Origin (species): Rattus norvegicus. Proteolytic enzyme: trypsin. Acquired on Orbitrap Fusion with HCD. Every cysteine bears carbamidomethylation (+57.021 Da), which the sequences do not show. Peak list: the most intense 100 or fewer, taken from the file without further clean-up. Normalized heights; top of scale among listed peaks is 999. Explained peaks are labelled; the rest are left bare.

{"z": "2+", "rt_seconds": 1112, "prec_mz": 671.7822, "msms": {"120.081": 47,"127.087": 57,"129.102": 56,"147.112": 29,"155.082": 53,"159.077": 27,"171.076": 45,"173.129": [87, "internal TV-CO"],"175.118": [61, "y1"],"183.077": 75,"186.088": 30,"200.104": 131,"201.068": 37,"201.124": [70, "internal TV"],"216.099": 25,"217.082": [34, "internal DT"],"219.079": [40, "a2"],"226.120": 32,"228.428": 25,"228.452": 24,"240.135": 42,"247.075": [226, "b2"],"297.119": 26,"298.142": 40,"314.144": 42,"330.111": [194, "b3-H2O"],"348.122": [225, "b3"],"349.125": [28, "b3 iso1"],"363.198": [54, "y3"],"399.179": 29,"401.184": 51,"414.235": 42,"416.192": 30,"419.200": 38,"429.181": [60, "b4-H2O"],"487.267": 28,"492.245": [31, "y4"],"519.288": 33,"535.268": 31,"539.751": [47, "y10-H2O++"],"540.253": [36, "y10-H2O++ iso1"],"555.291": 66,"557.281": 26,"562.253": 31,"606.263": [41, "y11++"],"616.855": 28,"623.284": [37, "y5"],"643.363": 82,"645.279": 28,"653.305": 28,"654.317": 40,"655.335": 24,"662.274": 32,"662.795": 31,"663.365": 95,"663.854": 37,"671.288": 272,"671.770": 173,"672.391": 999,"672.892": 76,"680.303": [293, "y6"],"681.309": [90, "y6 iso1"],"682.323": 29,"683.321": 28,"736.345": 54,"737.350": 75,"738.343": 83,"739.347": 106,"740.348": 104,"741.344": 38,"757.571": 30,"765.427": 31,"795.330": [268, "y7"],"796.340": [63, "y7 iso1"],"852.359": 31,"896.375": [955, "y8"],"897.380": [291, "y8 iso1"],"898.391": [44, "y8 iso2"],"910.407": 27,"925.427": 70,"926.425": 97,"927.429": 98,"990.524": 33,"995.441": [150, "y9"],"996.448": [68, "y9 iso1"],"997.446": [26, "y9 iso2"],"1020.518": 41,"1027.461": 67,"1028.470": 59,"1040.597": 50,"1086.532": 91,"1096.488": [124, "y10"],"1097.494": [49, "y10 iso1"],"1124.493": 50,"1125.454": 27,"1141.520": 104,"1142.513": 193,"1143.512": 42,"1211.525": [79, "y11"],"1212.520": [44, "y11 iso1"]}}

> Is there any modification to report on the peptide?
No, none.

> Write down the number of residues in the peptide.
Number of residues: 12.

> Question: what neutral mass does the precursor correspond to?
1341.550 Da = 2 × (m/z − 1.00728).

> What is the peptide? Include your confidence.
  MDTVTDGMETSR | high, 99%

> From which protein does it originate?
Collectin-12 (Colec12, Q4V885), residues 65 to 76.

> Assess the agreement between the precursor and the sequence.
The m/z should be 671.7843 in theory, so the error is -3.1 ppm.